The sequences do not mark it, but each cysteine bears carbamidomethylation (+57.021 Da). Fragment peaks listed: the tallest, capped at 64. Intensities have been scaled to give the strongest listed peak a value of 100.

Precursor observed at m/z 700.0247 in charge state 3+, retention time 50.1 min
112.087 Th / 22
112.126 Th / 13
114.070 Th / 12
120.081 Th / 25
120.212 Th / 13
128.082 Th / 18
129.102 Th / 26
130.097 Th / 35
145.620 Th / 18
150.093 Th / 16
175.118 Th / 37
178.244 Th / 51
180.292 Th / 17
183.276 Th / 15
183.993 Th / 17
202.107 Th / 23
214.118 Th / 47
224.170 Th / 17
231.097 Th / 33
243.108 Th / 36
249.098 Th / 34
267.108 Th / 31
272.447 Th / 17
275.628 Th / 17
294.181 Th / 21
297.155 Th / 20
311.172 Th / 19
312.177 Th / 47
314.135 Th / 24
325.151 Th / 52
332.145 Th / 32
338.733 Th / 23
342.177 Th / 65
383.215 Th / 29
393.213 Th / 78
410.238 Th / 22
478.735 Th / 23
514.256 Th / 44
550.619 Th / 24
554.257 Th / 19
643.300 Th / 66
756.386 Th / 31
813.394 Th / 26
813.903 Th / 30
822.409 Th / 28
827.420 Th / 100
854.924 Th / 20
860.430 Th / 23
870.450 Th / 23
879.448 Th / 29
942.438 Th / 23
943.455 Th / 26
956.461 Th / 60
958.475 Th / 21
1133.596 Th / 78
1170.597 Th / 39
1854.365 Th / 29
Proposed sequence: VNQIGSLTETLEAIDMAHR
Posterior probability: 0.99
Close rivals: n/a
Precursor error: -0.1 ppm
Matched intensity: 30%
Bonds covered: 9 of 18
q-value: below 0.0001
Protein: Enolase (eno, A0A2G8IC41)
Taxon: Prevotella intermedia
Neutral mass: 2097.052 Da
Interpreted peaks:
112.087 Th / 22 <R-NH3 immonium>
112.126 Th / 13 <unknown>
114.070 Th / 12 <unknown>
120.081 Th / 25 <unknown>
120.212 Th / 13 <unknown>
128.082 Th / 18 <unknown>
129.102 Th / 26 <unknown>
130.097 Th / 35 <unknown>
145.620 Th / 18 <unknown>
150.093 Th / 16 <unknown>
175.118 Th / 37 <y1>
178.244 Th / 51 <unknown>
180.292 Th / 17 <unknown>
183.276 Th / 15 <unknown>
183.993 Th / 17 <unknown>
202.107 Th / 23 <unknown>
214.118 Th / 47 <b2>
224.170 Th / 17 <unknown>
231.097 Th / 33 <unknown>
243.108 Th / 36 <unknown>
249.098 Th / 34 <unknown>
267.108 Th / 31 <unknown>
272.447 Th / 17 <unknown>
275.628 Th / 17 <unknown>
294.181 Th / 21 <unknown>
297.155 Th / 20 <unknown>
311.172 Th / 19 <unknown>
312.177 Th / 47 <y2>
314.135 Th / 24 <int TET-H2O>
325.151 Th / 52 <b3-NH3>
332.145 Th / 32 <int TET>
338.733 Th / 23 <unknown>
342.177 Th / 65 <b3>
383.215 Th / 29 <y3>
393.213 Th / 78 <unknown>
410.238 Th / 22 <unknown>
478.735 Th / 23 <unknown>
514.256 Th / 44 <y4>
550.619 Th / 24 <unknown>
554.257 Th / 19 <unknown>
643.300 Th / 66 <unknown>
756.386 Th / 31 <unknown>
813.394 Th / 26 <y7>
813.903 Th / 30 <y15-NH3 2+>
822.409 Th / 28 <y15 2+>
827.420 Th / 100 <unknown>
854.924 Th / 20 <unknown>
860.430 Th / 23 <unknown>
870.450 Th / 23 <y16-NH3 2+>
879.448 Th / 29 <unknown>
942.438 Th / 23 <y8>
943.455 Th / 26 <unknown>
956.461 Th / 60 <unknown>
958.475 Th / 21 <unknown>
1133.596 Th / 78 <unknown>
1170.597 Th / 39 <unknown>
1854.365 Th / 29 <unknown>

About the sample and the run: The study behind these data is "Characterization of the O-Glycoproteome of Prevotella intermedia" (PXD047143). Taxonomy: Prevotella intermedia ATCC 25611 = DSM 20706. Sample conditions: strain: ATCC 25611. Protease for the digest: trypsin. The spectra were recorded on Orbitrap Fusion Lumos.